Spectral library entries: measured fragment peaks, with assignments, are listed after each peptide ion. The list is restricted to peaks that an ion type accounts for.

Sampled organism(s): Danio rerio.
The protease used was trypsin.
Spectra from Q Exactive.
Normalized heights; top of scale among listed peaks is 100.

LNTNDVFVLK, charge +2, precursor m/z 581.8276
935.520	6 y8;
834.472	4 y7;
720.429	4 y6;
605.403	4 y5;
506.332	8 y4;
430.191	3 TNDV internal;
359.265	5 y3;
331.125	3 TND internal;
329.145	3 NDV internal;
260.196	12 y2;
247.145	3 VF internal;
228.134	13 b2;
216.097	4 NT internal;
211.107	8 b2-NH3;
200.139	4 a2;
147.113	14 y1;
130.086	7 y1-NH3;
129.102	14 y1-H2O;
120.081	16 F immonium;
87.056	4 N immonium;
86.097	100 L/I immonium;
84.081	8 K-NH3 immonium
Confidence: firm, 99%

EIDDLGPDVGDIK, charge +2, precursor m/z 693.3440
800.413	37 y8;
743.393	16 y7;
531.316	15 y5;
455.175	18 b4-H2O;
432.245	15 y4;
340.152	15 b3-H2O;
260.196	22 y2;
243.133	26 b2;
225.123	20 b2-H2O;
215.139	100 a2;
147.113	29 y1;
130.086	18 y1-NH3;
129.102	55 y1-H2O;
102.055	31 a1
Confidence: firm, 99%